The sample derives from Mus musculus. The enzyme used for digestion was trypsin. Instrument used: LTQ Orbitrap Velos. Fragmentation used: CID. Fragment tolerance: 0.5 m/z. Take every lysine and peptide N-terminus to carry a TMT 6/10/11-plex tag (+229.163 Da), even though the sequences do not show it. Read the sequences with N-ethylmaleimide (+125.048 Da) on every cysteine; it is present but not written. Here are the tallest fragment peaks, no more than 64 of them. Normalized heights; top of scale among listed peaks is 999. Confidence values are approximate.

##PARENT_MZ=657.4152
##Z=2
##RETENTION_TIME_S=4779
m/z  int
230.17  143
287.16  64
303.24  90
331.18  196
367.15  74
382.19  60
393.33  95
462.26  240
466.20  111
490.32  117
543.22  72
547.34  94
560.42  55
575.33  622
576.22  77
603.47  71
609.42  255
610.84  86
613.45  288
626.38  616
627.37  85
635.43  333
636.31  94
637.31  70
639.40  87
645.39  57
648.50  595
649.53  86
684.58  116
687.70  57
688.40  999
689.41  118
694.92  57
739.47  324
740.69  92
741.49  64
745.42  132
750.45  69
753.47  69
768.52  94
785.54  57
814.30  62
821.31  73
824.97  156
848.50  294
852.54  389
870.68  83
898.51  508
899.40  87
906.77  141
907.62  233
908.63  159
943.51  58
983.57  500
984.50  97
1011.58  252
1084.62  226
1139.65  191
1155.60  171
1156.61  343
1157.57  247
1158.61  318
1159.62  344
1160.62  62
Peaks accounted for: y5 626.38, y6 739.47, y7 852.54, y8 983.57, b1 331.18, b2 462.26, b3 575.33, b4 688.40, b5 785.54, b6 898.51, b7 1011.58, b8 1139.65, a3 547.34, a1 or y2 303.24, p-H2O^2 648.50, b3 13C 576.22, y5 13C 627.37, b4 13C 689.41, b6 13C 899.40, y8 13C 984.50
Shortlist: {"TMLLPLLQR": "almost certain"}
Intensity explained: 51%; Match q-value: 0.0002; Source protein: CDP-diacylglycerol--glycerol-3-phosphate 3-phosphatidyltransferase, mitochondrial (Pgs1, Q8BHF7); Taxon: Mus musculus; Precursor neutral mass: 1312.816 Da